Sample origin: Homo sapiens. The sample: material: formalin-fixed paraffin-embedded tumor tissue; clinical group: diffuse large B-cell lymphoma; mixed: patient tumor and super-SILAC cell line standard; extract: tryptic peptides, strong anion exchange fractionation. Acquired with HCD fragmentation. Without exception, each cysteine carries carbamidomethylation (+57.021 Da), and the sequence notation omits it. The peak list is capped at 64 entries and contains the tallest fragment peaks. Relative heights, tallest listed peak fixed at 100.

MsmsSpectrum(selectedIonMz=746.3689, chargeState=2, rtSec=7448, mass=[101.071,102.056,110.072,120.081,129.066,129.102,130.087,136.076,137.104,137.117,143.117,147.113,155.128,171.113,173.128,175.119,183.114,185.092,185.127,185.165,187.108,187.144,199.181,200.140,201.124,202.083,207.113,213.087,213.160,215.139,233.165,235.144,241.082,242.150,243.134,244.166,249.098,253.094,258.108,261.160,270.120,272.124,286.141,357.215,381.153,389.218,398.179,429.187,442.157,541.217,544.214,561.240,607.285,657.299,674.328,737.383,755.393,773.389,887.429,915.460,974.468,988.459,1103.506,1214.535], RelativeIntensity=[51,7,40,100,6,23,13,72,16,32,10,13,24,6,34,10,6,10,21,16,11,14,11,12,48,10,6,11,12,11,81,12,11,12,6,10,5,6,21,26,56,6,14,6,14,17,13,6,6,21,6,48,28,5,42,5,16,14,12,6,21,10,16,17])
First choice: FLQESNVLYQHN
Conf.: firm, 99%
Alternatives: n/a
Chemical formula: C67H98N18O21; Calculated monoisotopic mass: 1490.7154 Da; Precursor error: +5.3 ppm; Share of listed intensity explained: 61%; Measured neutral mass: 1490.723 Da
Labelled peaks: {"y2 +HN": 270.120, "y3 +Q": 398.179, "y4 +Y": 561.240, "y5 +L": 674.328, "y6 +V": 773.389, "y7 +N": 887.429, "y8 +S": 974.468, "y9 +E": 1103.506, "b2 +FL": 261.160, "b3 +Q": 389.218, "y2-NH3": 253.094, "y3-NH3": 381.153, "y4-NH3": 544.214, "y5-NH3": 657.299, "y10-NH3": 1214.535, "y10-H2O++": 607.285, "a2": 233.165, "VL-CO internal": 185.165, "SN internal": 202.083, "VL internal": 213.160, "LQ internal": 242.150, "QE internal": 258.108, "YQH internal": 429.187, "imm Q": 101.071, "imm E": 102.056, "imm H": 110.072, "imm F": 120.081, "imm Y": 136.076}